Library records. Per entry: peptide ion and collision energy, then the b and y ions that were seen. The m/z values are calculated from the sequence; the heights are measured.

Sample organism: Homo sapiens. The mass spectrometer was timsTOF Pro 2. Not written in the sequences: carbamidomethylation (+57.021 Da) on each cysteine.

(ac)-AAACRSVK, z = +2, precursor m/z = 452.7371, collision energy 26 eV
246.181;65 y2
333.213;99 y3
489.314;52 y4
572.261;55 b5
649.345;71 y5
659.293;27 b6
720.382;73 y6
758.361;100 b7
791.419;52 y7

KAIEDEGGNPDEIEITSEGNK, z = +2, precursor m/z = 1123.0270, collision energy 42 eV
557.293;86 b5
686.336;63 b6
914.421;29 b9
990.510;100 y9
1331.633;59 y12
1368.628;31 b13

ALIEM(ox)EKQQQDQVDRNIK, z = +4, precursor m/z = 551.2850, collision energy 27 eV
558.294;80 y9++
608.306;100 b10++
622.323;27 y10++
645.368;14 y5
686.352;14 y11++
703.333;61 b6
750.400;83 y12++
814.921;68 y13++
888.439;43 y14++
952.960;68 y15++

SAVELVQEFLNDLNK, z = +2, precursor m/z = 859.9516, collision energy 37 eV
258.145;36 b3
261.156;48 y2
374.240;30 y3
387.187;44 b4
489.267;43 y4
500.271;100 b5
599.340;51 b6
603.310;25 y5
716.394;40 y6
727.398;23 b7
856.441;27 b8
863.462;33 y7
992.505;21 y8
1003.509;38 b9
1116.594;25 b10
1120.563;56 y9
1219.632;32 y10
1332.716;9 y11
1345.663;30 b12
1458.747;17 b13
1461.758;24 y12

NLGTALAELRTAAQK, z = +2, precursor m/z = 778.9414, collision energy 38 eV
228.134;58 b2
275.171;32 y2
285.156;60 b3
346.208;79 y3
386.203;64 b4
417.246;51 y4
457.241;47 b5
518.293;21 y5
641.362;32 b7
674.394;60 y6
770.404;43 b8
787.478;46 y7
883.488;47 b9
916.521;72 y8
987.558;100 y9
1039.589;45 b10
1100.642;48 y10
1140.637;24 b11
1171.679;36 y11
1211.674;46 b12
1272.727;40 y12
1282.711;31 b13
1329.749;56 y13
1410.770;46 b14

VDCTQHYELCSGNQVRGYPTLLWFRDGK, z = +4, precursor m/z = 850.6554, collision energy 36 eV
461.251;100 y7++
573.748;47 b9++
616.843;98 y10++
622.331;90 y5
741.298;40 b6
808.410;67 y6
896.375;50 b15++
921.494;39 y7
975.521;31 y16++
1004.032;57 y17++
1033.404;36 b8
1034.578;56 y8
1047.548;45 y18++
1084.468;60 b18++
1240.060;70 b21++
1296.602;62 b22++